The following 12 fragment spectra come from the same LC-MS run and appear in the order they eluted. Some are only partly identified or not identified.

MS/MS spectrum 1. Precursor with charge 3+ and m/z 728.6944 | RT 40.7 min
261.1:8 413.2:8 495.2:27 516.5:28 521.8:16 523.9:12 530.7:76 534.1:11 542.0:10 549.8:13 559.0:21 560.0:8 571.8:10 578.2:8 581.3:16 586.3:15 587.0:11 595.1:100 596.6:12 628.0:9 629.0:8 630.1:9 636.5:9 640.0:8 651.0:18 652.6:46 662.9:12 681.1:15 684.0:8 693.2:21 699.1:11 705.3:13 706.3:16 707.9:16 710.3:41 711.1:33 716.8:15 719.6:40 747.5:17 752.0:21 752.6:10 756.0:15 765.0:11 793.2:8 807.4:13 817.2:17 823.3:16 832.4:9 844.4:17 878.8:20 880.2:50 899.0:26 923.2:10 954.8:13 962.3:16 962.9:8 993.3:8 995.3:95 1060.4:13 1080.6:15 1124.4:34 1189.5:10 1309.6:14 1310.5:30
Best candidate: LFVHHIQNAEN[Deamidated]GATVEFEK (99%)
Peak labels: 261.1 [b2]; 495.2 [b8 2+]; 521.8 [b9-H2O 2+]; 530.7 [b9 2+]; 534.1 [y4-H2O]; 586.3 [b10-H2O 2+]; 595.1 [b10 2+]; 651.0 [y5]; 652.6 [b11 2+]; 681.1 [b12 2+]; 707.9 [b13-H2O 2+]; 710.3 [y13-H2O 2+]; 716.8 [b13 2+]; 719.6 [y13 2+]; 817.2 [b15 2+]; 823.3 [y7]; 844.4 [y15 2+]; 880.2 [y8]; 954.8 [b17 2+]; 962.3 [y17 2+]; 995.3 [y9]; 1060.4 [b9]; 1124.4 [y10]; 1189.5 [b10]; 1309.6 [y12]

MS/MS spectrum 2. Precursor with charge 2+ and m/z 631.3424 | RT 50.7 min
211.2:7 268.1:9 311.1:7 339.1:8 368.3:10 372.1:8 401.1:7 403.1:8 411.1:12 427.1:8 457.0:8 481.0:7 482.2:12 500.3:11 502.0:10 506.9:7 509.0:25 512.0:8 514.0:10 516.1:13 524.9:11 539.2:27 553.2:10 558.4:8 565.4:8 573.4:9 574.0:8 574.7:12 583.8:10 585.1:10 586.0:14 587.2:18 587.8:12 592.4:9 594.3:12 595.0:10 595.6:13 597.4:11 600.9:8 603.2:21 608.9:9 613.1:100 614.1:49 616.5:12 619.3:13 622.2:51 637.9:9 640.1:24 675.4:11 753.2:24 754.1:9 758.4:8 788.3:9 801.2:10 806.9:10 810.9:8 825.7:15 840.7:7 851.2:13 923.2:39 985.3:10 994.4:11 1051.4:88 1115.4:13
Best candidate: PLGAGLINDTYK (99%)
Peak labels: 211.2 [b2]; 268.1 [b3]; 311.1 [a4]; 339.1 [b4]; 411.1 [y3]; 509.0 [b6 or y4-NH3]; 640.1 [y5]; 753.2 [y6]; 754.1 [y6 M+1]; 851.2 [b9]; 923.2 [y8]; 994.4 [y9]; 1051.4 [y10]; 1115.4 [b11]

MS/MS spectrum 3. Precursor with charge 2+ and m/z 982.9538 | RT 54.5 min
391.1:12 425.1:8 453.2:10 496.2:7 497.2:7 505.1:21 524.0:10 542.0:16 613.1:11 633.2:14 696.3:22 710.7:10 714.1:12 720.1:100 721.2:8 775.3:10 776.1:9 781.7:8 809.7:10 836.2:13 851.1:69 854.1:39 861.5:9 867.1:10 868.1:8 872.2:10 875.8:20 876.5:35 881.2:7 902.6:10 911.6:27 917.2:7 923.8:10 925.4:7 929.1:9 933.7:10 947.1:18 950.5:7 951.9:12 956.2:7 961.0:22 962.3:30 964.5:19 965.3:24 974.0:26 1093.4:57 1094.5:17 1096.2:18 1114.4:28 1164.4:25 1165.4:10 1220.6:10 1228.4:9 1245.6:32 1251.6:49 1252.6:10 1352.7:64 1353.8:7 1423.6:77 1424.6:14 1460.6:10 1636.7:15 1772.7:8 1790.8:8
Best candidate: AAN[Deamidated]AGGVATSALEMSQNSER (85%) or none of these (15%)
Peak labels: 391.1 [y3]; 425.1 [b6-H2O]; 505.1 [y4]; 524.0 [b7-H2O]; 542.0 [b7]; 613.1 [b8]; 633.2 [y5]; 696.3 [b9-H2O]; 714.1 [b9]; 720.1 [y6]; 721.2 [y6 M+1]; 851.1 [y7]; 872.2 [b11]; 962.3 [y8-H2O]; 974.0 [prec-H2O 2+]; 1093.4 [y9]; 1094.5 [y9 M+1]; 1114.4 [b13]; 1164.4 [y10]; 1165.4 [y10 M+1]; 1228.4 [b14-NH3]; 1245.6 [b14]; 1251.6 [y11]; 1252.6 [y11 M+1]; 1352.7 [y12]; 1353.8 [y12 M+1]; 1423.6 [y13]; 1424.6 [y13 M+1]; 1460.6 [b16]; 1636.7 [y16]; 1772.7 [b19-H2O]; 1790.8 [b19]

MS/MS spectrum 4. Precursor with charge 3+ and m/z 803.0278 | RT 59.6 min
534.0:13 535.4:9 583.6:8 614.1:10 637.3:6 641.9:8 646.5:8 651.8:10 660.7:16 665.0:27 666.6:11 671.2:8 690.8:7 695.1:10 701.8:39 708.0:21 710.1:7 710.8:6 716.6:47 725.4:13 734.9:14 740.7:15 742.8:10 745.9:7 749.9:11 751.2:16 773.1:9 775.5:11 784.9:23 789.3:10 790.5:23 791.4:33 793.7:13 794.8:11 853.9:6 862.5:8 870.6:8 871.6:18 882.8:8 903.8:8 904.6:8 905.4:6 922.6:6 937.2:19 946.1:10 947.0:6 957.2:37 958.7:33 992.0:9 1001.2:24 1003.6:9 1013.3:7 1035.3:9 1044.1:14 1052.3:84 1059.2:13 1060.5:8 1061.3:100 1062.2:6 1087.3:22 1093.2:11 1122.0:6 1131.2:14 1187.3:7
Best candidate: DAVPVHWVSNGGTEYEMQDGSK selected as M+1 (99%)
Peak labels: 534.0 [y5]; 660.7 [b13 2+]; 665.0 [y6]; 725.4 [b14 2+]; 740.7 [y20 3+]; 871.6 [b16 2+]; 957.2 [y8]; 992.0 [b18-H2O 2+]; 1001.2 [b18 2+]; 1061.3 [y19 2+]; 1087.3 [b10-H2O or b20 2+]; 1187.3 [y10]

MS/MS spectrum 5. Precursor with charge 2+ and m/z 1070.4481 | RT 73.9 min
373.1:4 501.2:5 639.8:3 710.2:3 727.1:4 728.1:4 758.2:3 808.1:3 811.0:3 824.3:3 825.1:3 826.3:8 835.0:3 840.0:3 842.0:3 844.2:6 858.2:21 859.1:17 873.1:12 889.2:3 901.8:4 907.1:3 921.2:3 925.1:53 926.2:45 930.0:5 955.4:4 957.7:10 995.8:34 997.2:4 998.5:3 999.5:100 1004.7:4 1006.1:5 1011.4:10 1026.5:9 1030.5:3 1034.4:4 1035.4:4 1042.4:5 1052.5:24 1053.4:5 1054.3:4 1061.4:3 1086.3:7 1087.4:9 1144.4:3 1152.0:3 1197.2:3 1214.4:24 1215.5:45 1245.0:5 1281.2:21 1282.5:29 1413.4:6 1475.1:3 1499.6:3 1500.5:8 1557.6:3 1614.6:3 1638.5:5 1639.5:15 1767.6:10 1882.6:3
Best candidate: KEDKPEMPMGAPGMGGMGGMM selected as M+1 (99%)
Peak labels: 373.1 [b3]; 501.2 [b4]; 710.2 [b6-NH3]; 727.1 [b6]; 858.2 [b7]; 873.1 [b17 2+]; 925.1 [y10]; 955.4 [b8]; 995.8 [b20 2+]; 1086.3 [b9]; 1214.4 [b11]; 1281.2 [y14]; 1499.6 [b14]; 1638.5 [y17]

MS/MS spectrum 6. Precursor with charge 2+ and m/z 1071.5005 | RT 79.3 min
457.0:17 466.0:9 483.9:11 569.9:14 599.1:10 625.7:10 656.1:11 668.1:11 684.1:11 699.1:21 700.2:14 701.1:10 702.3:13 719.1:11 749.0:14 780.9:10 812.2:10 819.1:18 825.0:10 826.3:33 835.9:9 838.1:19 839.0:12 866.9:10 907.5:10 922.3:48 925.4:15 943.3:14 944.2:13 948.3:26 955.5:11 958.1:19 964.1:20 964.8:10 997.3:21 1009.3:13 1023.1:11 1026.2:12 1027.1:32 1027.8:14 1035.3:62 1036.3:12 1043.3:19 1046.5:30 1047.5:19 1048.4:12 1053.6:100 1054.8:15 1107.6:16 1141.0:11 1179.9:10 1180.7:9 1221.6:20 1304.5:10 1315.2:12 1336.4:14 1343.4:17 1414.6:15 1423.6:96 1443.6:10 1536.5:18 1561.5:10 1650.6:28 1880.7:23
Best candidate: IGGAPANFAYHVSQ[Deamidated]FGFDSR (80%) or none of these (20%)
Peak labels: 922.3 [y16 2+]; 958.1 [y17 2+]; 1043.3 [y9]; 1343.4 [y11]; 1414.6 [y12 or b14]; 1561.5 [y13 or b15]; 1880.7 [b18]

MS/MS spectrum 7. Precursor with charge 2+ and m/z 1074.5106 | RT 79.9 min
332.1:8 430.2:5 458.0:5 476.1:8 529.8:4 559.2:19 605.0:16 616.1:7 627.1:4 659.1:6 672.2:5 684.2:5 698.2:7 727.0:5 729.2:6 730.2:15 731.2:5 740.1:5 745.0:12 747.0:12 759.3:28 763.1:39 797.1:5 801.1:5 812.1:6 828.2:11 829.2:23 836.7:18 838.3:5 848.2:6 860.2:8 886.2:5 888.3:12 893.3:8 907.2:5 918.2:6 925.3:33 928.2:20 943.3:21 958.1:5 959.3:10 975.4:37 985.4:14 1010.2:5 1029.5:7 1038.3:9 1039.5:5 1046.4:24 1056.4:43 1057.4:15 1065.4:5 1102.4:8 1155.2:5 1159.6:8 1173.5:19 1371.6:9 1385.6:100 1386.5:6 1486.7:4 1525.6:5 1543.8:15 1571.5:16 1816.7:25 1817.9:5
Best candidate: GN[Ammonia-loss]GTYEGTPELASESININAK (70%) or none of these (30%)
Peak labels: 332.1 [y3]; 458.0 [b5-H2O]; 476.1 [b5]; 559.2 [y5]; 605.0 [b6]; 672.2 [y6]; 745.0 [b8-H2O]; 759.3 [y7]; 763.1 [b8]; 836.7 [y16 2+]; 860.2 [b9]; 888.3 [y8]; 975.4 [y9]; 1029.5 [y10-NH3]; 1046.4 [y10]; 1065.4 [prec-H2O 2+]; 1102.4 [b11]; 1159.6 [y11]; 1173.5 [b12]; 1371.6 [b14-H2O]; 1385.6 [y13]; 1386.5 [y13 M+1]; 1486.7 [y14]; 1525.6 [y15-H2O]; 1543.8 [y15]; 1571.5 [b16-H2O]; 1816.7 [b18]

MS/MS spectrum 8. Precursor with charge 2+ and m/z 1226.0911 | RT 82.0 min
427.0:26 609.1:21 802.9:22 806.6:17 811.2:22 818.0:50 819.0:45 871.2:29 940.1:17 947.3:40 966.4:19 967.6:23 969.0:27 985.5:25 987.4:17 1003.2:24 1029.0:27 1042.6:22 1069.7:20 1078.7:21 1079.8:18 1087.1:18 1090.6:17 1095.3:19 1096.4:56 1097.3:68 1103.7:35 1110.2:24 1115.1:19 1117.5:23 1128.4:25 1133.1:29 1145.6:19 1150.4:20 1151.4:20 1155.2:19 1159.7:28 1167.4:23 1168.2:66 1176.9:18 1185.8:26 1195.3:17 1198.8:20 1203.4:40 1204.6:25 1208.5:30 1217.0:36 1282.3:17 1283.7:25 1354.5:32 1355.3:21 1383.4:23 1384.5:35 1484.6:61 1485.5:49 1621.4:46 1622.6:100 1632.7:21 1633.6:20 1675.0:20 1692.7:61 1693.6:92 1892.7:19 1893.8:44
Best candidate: DETVISIAHTTADYDTASEALAR selected as M+1 (90%)
Peak labels: 427.0 [b4-H2O]; 811.2 [b8-H2O or y15 2+]; 947.3 [y18 2+]; 966.4 [b9]; 1096.4 [y10]; 1103.7 [y21 2+]; 1150.4 [b11-H2O]; 1168.2 [y22 2+]; 1217.0 [prec-H2O 2+]; 1354.5 [b13]; 1383.4 [y13]; 1484.6 [y14]; 1485.5 [y14 M+1]; 1621.4 [y15]; 1632.7 [b15]; 1633.6 [b15 M+1]; 1692.7 [y16]; 1892.7 [y18]

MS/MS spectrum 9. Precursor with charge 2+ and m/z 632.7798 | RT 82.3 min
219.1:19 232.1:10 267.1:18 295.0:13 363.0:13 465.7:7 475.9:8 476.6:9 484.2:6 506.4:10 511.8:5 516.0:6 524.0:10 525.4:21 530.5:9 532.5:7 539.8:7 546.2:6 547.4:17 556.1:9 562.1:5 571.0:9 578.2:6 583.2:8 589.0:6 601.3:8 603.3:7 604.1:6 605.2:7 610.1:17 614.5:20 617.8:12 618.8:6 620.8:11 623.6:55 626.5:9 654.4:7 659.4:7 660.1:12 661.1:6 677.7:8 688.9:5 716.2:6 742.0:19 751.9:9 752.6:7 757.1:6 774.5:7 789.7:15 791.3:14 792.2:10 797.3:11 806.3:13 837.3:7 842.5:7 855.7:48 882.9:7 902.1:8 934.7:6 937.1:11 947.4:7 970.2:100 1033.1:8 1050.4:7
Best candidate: YMSMEFLMGR (99%)
Peak labels: 232.1 [y2]; 267.1 [a2]; 295.0 [b2]; 363.0 [y3]; 623.6 [prec-H2O 2+]; 970.2 [y8]

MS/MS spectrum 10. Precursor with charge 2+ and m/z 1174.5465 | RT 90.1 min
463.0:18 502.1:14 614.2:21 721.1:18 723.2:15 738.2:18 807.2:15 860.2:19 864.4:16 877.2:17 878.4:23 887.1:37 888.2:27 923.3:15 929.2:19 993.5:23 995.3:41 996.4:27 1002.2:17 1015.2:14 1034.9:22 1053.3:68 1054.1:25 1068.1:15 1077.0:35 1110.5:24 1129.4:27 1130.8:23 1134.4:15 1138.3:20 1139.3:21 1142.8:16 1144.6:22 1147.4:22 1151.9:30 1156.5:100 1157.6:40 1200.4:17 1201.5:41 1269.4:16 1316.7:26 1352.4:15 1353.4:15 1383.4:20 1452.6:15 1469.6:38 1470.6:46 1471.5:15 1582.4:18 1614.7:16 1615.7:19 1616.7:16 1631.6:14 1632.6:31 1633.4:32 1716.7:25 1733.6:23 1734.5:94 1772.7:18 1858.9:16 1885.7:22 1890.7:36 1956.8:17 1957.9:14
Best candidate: APAAFGVTYSN[Deamidated]TGDGSQFLANMK (75%) or APAAFGVTYSNTGDGSQ[Deamidated]FLANMK (10%) or none of these (15%)
Localization is not certain.
Peak labels under the best match: 463.0 [y4]; 614.2 [b7]; 723.2 [y6]; 860.2 [b9-H2O]; 878.4 [b9]; 995.3 [y9]; 996.4 [y9 M+1]; 1110.5 [y10]; 1383.4 [y13]; 1470.6 [y14]; 1471.5 [y14 M+1]; 1734.5 [y16]; 1772.7 [b18]; 1885.7 [b19]; 1890.7 [y18]; 1956.8 [b20]; 1957.9 [b20 M+1]

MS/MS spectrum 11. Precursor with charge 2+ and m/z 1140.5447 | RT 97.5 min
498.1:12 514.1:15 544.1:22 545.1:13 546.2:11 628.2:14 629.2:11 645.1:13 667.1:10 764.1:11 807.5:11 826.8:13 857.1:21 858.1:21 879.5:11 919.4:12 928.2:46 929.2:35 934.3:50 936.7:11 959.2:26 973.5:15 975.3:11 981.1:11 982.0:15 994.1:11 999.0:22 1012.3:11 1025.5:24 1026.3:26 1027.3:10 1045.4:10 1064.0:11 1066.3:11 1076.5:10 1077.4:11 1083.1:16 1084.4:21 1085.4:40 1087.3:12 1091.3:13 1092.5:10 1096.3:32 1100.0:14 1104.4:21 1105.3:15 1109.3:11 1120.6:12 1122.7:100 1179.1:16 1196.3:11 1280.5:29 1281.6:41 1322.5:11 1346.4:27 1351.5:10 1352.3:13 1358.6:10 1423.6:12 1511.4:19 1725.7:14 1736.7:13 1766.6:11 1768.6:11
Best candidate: VC[Nethylmaleimide]NLDTC[Nethylmaleimide]PVGVATQNPELR selected as M+1 (80%) or VC[Nethylmaleimide]NLDTC[Nethylmaleimide]PVGVATQN[Deamidated]PELR (5%) or VC[Nethylmaleimide]N[Deamidated]LDTC[Nethylmaleimide]PVGVATQNPELR (5%)
The extra dalton could be deamidation or an isotope peak.
Peak labels under the best match: 514.1 [y4]; 628.2 [y5]; 919.4 [y16 2+]; 928.2 [y8]; 929.2 [y8 M+1]; 1084.4 [y10]; 1096.3 [b8]; 1280.5 [y12]; 1351.5 [b11]

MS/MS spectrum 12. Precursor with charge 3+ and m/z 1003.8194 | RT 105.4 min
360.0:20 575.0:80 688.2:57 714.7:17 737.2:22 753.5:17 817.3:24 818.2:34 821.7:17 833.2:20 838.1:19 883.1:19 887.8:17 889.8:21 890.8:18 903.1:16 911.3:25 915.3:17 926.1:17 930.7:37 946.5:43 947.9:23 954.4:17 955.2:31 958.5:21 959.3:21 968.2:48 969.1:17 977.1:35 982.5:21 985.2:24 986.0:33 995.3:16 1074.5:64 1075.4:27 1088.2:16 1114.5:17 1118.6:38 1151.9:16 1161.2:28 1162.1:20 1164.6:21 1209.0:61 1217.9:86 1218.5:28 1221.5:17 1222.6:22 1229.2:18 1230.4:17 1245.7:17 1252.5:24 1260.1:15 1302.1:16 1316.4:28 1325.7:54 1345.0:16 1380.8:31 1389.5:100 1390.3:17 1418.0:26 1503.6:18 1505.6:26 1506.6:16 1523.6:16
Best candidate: LGHVMDQTIYAYISDGGIQEEISQGAGR selected as M+1 (99%)
Peak labels: 360.0 [y4]; 575.0 [y6]; 688.2 [y7]; 753.5 [b13 2+]; 817.3 [y8]; 883.1 [b16 2+]; 911.3 [b17 2+]; 926.1 [y18 2+]; 946.5 [y9]; 968.2 [b18 2+]; 995.3 [b9]; 1074.5 [y10]; 1075.4 [y10 M+1]; 1114.5 [y21 2+]; 1151.9 [b21-H2O 2+]; 1161.2 [b21 2+]; 1217.9 [b22 2+]; 1389.5 [b26 2+]; 1418.0 [b27 2+]; 1503.6 [y15]; 1505.6 [b13]; 1506.6 [b13 M+1]

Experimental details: Digestion enzyme: trypsin. The fragmentation method was CID, and the measurements were made on Orbitrap Fusion Lumos. MS2 resolution: low (0.5 m/z tolerance).